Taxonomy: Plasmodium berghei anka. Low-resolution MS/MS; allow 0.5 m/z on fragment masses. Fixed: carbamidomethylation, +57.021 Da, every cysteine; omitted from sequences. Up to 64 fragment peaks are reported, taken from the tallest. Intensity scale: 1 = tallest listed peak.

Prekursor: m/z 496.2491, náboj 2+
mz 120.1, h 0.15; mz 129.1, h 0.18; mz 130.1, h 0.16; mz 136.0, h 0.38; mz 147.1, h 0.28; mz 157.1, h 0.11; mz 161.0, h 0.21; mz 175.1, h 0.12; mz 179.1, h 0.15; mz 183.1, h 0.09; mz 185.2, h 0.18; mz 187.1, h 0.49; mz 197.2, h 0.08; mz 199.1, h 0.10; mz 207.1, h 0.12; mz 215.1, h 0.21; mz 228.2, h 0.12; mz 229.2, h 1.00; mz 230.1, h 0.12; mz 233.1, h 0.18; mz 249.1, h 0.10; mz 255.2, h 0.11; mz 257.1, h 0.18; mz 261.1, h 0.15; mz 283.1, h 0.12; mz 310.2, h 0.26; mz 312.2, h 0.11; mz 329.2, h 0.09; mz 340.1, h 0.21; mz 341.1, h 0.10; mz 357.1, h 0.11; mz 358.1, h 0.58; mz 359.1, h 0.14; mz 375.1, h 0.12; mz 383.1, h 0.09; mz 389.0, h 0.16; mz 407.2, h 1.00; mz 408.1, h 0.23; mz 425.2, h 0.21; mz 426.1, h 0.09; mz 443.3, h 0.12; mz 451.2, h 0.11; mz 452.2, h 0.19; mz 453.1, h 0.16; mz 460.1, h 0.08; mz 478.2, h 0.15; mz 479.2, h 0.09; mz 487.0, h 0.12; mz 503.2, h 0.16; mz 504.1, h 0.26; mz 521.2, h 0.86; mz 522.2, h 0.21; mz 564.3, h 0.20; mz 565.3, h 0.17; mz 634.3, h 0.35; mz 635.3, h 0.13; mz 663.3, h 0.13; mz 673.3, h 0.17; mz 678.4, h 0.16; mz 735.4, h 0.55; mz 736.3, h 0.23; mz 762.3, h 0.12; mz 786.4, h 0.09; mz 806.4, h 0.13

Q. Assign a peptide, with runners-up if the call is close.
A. NNEILM(+15.99)NK
Assignment confidence: confident

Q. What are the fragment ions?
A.
ion	m/z
y1-H2O	129.1
y1	147.1
b2	229.2
y2	261.1
b3-H2O	340.1
b3	358.1
b3 M+1	359.1
y3	408.1
y4	521.2
y4 M+1	522.2
y5	634.3
y5 M+1	635.3

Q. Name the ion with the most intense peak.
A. m/z 229.2: b2, the first 2 residues (NN), charge 1+.